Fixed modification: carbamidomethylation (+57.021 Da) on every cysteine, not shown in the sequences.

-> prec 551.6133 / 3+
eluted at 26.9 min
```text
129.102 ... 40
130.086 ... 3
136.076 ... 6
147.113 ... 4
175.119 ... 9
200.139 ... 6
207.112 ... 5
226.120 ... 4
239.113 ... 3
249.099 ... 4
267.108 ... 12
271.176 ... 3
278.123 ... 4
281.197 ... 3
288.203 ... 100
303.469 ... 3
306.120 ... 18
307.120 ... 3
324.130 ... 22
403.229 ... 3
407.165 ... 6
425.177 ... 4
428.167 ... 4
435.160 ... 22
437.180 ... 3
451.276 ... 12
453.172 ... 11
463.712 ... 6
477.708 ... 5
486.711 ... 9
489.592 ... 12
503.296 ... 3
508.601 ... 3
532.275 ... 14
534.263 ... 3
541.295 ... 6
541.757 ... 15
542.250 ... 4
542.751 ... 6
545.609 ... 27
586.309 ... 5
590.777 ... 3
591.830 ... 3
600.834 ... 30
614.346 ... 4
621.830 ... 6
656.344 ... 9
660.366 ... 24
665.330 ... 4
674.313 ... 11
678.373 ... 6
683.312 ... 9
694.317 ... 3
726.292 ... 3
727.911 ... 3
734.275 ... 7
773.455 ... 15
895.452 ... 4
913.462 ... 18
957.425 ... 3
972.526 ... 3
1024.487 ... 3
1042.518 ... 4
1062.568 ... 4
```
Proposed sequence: EGHEPSDKLKEDIR
Match probability: 98%
Close rivals: none found
Mods: none
Intensity explained: 64%
Bonds covered: 11 of 13
Protein match: acetate--CoA ligase (BATR1942_12650, A0ABM5M020)
Location: 507-520
Observed mass: 1651.818 Da
Residues whose order the peaks leave open: P5-D7
Fragment matches:
```text
129.102 ... 40 none
130.086 ... 3 none
136.076 ... 6 none
147.113 ... 4 none
175.119 ... 9 y1
200.139 ... 6 none
207.112 ... 5 none
226.120 ... 4 none
239.113 ... 3 int HE-CO
249.099 ... 4 int HE-H2O
267.108 ... 12 int HE
271.176 ... 3 y2-NH3
278.123 ... 4 none
281.197 ... 3 none
288.203 ... 100 y2
303.469 ... 3 none
306.120 ... 18 b3-H2O
307.120 ... 3 none
324.130 ... 22 b3
403.229 ... 3 y3
407.165 ... 6 none
425.177 ... 4 a4
428.167 ... 4 none
435.160 ... 22 b4-H2O
437.180 ... 3 none
451.276 ... 12 y7 2+
453.172 ... 11 b4
463.712 ... 6 none
477.708 ... 5 none
486.711 ... 9 none
489.592 ... 12 y12 3+
503.296 ... 3 none
508.601 ... 3 y13 3+
532.275 ... 14 y4
534.263 ... 3 none
541.295 ... 6 int PSDKL
541.757 ... 15 none
542.250 ... 4 none
542.751 ... 6 none
545.609 ... 27 prec-H2O 3+
586.309 ... 5 none
590.777 ... 3 none
591.830 ... 3 y10-H2O 2+
600.834 ... 30 y10 2+
614.346 ... 4 none
621.830 ... 6 none
656.344 ... 9 y11-H2O 2+
660.366 ... 24 y5
665.330 ... 4 none
674.313 ... 11 b12-H2O 2+
678.373 ... 6 none
683.312 ... 9 b12 2+
694.317 ... 3 none
726.292 ... 3 none
727.911 ... 3 none
734.275 ... 7 b7-H2O
773.455 ... 15 y6
895.452 ... 4 none
913.462 ... 18 none
957.425 ... 3 none
972.526 ... 3 none
1024.487 ... 3 none
1042.518 ... 4 none
1062.568 ... 4 none
```

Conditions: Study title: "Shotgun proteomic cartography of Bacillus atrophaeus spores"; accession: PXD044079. Sample source (organism): Bacillus atrophaeus ATCC 9372. Cleavage enzyme: trypsin. The peptides were measured on Q Exactive HF.